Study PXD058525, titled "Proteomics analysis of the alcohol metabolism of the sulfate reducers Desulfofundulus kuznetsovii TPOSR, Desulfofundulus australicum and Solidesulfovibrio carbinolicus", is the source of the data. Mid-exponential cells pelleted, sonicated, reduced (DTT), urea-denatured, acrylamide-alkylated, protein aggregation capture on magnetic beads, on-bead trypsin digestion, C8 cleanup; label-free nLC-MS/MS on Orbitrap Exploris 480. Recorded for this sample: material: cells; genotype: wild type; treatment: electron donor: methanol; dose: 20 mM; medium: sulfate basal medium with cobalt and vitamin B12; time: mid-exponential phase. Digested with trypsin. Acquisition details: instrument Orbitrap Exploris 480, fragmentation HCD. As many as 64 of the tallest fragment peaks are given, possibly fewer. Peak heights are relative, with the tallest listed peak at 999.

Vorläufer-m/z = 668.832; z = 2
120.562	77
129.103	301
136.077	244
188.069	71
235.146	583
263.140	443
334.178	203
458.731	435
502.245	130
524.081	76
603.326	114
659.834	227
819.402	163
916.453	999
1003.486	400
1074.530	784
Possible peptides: {"VYASPSEQTAAGR": "90%"}
Share of listed intensity explained: 90%; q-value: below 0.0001; Order not shown by the fragments: V1-Y2, S6-E7, Q8-R13
Ions assigned:
| m/z | ion |
|---|---|
| 136.077 | immonium Y |
| 235.146 | a2+ |
| 263.140 | b2+ |
| 334.178 | b3+ |
| 458.731 | y9++ |
| 502.245 | y10++ |
| 603.326 | y6+ |
| 659.834 | parent-H2O++ |
| 819.402 | y8+ |
| 916.453 | y9+ |
| 1003.486 | y10+ |
| 1074.530 | y11+ |